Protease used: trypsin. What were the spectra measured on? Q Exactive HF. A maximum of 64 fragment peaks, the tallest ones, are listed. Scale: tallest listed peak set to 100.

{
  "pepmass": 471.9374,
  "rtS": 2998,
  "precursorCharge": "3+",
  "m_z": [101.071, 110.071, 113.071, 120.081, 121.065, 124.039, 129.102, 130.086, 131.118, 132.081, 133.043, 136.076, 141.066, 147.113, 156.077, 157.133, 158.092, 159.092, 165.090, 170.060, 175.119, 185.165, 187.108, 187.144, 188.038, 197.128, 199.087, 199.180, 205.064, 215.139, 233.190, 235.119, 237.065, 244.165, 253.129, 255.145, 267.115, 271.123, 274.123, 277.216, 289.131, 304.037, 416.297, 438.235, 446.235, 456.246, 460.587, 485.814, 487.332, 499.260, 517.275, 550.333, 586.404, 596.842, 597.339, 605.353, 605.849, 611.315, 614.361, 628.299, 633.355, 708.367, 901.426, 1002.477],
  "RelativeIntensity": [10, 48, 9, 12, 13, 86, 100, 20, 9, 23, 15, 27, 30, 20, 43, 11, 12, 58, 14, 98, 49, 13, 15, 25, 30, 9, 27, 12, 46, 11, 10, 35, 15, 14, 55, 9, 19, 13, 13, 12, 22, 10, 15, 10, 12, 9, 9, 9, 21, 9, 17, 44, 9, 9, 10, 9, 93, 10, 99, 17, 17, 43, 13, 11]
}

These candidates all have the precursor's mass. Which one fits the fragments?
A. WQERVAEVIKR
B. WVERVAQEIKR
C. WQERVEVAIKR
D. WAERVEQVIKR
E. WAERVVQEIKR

Which one? C, WQERVEVAIKR. The matched b and y ions number 5 for A, 3 for B, 7 for C, 3 for D and 3 for E.

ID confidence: 99%
Peak annotations:
m/z 614.361: y10++
m/z 605.849: y10-NH3++
m/z 159.092: imm(W)
m/z 175.119: y1
m/z 550.333: y9++
m/z 487.332: y4
m/z 416.297: y3
m/z 158.092: y1-NH3
m/z 101.071: imm(Q)
m/z 485.814: y8++
m/z 586.404: y5
m/z 605.353: y10-H2O++